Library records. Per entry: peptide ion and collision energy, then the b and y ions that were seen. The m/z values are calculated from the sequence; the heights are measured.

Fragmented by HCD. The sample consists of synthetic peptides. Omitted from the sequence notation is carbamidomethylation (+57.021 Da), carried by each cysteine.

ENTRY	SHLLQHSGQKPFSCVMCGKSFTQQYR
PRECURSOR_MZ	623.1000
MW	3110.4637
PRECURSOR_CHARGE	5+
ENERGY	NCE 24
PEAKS
999.4608 (9) [b17²⁺]  998.4473 (18) [y16²⁺]
929.4476 (36) [y7]  876.3867 (14) [y14²⁺]
853.9252 (14) [b15²⁺]  845.0560 (21) [y21³⁺]
842.4155 (18) [y6]  832.8707 (24) [y13²⁺]
804.3910 (15) [b14²⁺]  799.3696 (80) [y20³⁺]
770.3590 (55) [y19³⁺]  757.3591 (18) [b20³⁺]
752.8554 (27) [y12²⁺]  703.3212 (91) [y11²⁺]
695.3471 (37) [y5]  666.6429 (13) [b17³⁺]
665.9673 (13) [y16³⁺]  637.8010 (67) [y10²⁺]
613.2994 (19) [b16³⁺]  594.2994 (27) [y4]
579.3250 (24) [b5]  569.6192 (33) [b15³⁺]
558.7991 (12) [b10²⁺]  557.7856 (11) [y9²⁺]
536.5964 (33) [b14³⁺]  483.2529 (10) [b13³⁺]
469.2166 (17) [y11³⁺]  454.2422 (14) [b12³⁺]
451.2664 (11) [b4]  402.2116 (37) [b7²⁺]
358.6956 (40) [b6²⁺]  338.1823 (33) [y2]
225.0982 (100) [b2]

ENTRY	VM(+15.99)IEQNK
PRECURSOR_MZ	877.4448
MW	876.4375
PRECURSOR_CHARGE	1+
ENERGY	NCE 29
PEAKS
731.3392 (50) [b6]  631.3409 (81) [y5]
617.2963 (30) [b5]  518.2569 (100) [y4]
489.2378 (50) [b4]  389.2143 (82) [y3]
360.1952 (29) [b3]  261.1557 (19) [y2]
247.1111 (31) [b2]

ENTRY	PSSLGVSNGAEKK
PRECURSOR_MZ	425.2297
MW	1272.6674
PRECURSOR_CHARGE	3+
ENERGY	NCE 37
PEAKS
889.4738 (44) [y9]  832.4523 (9) [y8]
733.3839 (80) [y7]  646.3519 (36) [y6]
628.3301 (3) [b7]  541.2980 (16) [b6]
532.3090 (100) [y5]  475.2875 (23) [y4]
445.2405 (7) [y9²⁺]  442.2296 (56) [b5]
404.2504 (23) [y3]  385.2082 (13) [b4]
367.1956 (20) [y7²⁺]  323.6796 (4) [y6²⁺]
275.2078 (83) [y2]  272.1241 (38) [b3]
266.6581 (7) [y5²⁺]  238.1474 (3) [y4²⁺]
185.0921 (34) [b2]  147.1128 (32) [y1]

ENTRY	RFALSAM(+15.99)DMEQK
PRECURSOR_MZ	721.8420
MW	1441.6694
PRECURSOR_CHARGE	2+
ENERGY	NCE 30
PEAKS
1296.5712 (41) [b11]  1168.5126 (100) [b10]
1039.4700 (39) [b9]  908.4294 (96) [b8]
868.3539 (4) [y7]  793.4025 (16) [b7]
650.2814 (4) [y5]  648.7892 (4) [b11²⁺]
646.3671 (23) [b6]  584.7599 (6) [b10²⁺]
575.3300 (15) [b5]  535.2545 (60) [y4]
520.2386 (4) [b9²⁺]  488.2980 (21) [b4]
454.7184 (36) [b8²⁺]  404.2140 (12) [y3]
375.2139 (7) [b3]  304.1768 (4) [b2]
275.1714 (68) [y2]  147.1128 (61) [y1]

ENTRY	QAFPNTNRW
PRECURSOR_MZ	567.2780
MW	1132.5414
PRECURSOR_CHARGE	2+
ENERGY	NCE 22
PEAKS
1005.4901 (4) [y8]  934.4530 (13) [y7]
787.3846 (44) [y6]  558.2671 (100) [b5]
467.7301 (8) [y7²⁺]  394.1959 (36) [y6²⁺]
347.1714 (23) [b3]  205.0972 (24) [y1]
200.1030 (11) [b2]